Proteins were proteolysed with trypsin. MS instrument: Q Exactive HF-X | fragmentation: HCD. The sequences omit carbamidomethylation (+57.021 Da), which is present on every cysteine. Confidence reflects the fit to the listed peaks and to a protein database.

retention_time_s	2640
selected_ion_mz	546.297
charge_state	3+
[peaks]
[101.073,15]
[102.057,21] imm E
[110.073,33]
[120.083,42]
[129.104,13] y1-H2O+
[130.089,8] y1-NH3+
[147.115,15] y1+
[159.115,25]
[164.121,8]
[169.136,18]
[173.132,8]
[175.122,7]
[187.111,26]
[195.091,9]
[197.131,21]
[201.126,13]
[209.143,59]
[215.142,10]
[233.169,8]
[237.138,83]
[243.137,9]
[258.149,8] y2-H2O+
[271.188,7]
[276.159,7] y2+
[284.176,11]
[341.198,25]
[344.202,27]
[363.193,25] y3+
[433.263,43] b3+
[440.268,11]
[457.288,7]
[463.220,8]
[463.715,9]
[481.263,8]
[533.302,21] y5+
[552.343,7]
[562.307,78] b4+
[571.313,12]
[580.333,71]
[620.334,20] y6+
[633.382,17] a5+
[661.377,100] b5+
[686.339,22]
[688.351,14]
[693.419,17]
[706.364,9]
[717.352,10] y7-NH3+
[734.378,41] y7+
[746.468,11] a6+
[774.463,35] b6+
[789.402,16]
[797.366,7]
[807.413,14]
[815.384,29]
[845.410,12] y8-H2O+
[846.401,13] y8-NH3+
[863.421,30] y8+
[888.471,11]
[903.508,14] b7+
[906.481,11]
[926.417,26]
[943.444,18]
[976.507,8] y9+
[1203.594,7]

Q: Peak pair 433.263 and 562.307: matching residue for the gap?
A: Taking the difference yields 129.044, in agreement with glutamate (E), residue mass 129.043.

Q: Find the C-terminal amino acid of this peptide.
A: K, that is, lysine.

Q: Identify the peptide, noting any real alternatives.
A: RLYEVLENSGLSEK
Confidence in the match: secure
Other candidates: none close
Probably co-isolated: HVPVFIQEDMVGHK (3+), giving b2+ (237.138), y2+ (284.176), y3+ (341.198), y4+ (440.268), y5+ (571.313), b5+ (580.333), y6+ (686.339), b6+ (693.419), y7+ (815.384), y8+ (943.444), y10+ (1203.594)